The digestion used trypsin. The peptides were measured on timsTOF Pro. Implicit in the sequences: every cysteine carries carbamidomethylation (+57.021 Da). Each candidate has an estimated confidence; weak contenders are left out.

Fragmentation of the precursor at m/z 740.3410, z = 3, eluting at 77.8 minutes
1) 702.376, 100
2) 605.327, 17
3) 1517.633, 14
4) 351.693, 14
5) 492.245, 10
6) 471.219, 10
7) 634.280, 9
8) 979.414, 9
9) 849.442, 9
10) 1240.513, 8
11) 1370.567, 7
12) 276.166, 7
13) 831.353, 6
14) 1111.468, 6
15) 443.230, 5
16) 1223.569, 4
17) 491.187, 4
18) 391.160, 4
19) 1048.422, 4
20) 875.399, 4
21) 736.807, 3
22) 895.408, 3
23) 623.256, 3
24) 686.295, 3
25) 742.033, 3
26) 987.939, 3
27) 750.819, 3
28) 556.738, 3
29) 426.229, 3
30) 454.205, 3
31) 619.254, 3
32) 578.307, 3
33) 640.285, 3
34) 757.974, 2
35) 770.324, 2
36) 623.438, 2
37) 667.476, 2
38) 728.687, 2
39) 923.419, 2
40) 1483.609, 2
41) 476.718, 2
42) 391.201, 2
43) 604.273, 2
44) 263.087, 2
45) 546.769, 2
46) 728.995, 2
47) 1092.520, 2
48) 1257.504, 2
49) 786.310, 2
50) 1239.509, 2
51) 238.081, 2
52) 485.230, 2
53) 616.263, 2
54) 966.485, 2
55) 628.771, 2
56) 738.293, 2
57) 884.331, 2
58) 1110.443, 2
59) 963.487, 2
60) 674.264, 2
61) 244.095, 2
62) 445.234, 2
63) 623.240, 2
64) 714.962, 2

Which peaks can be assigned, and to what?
{"y2 +TR": 276.166, "y4 +TD": 492.245, "y5 +I": 605.327, "y6 +P": 702.376, "y6^2+": 351.693, "y7 +F": 849.442, "y8 +N": 963.487, "y9 +E": 1092.520, "y9^2+": 546.769, "y10 +M": 1223.569, "b5": 471.219, "b6 +Y": 634.280, "b12": 1370.567, "b13 +F": 1517.633, "b6-H2O": 616.263, "b8-H2O": 831.353, "b9-NH3": 979.414, "b10-NH3": 1110.443, "b11-NH3": 1239.509, "int ENF": 391.160}

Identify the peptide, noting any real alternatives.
{"GNEGLYNTFMENFPITDTR": "secure"}

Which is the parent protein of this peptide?
DNA-directed RNA polymerase subunit beta (rpoB, A5FIJ3), residues 45 to 63.

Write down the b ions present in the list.
b5, b6, b12 and b13.

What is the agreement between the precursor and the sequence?
The m/z calculates to 740.3406, so the error is +0.5 ppm.

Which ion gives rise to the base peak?
m/z 702.376, ion y6, the last 6 residues (PITDTR), charge 1+.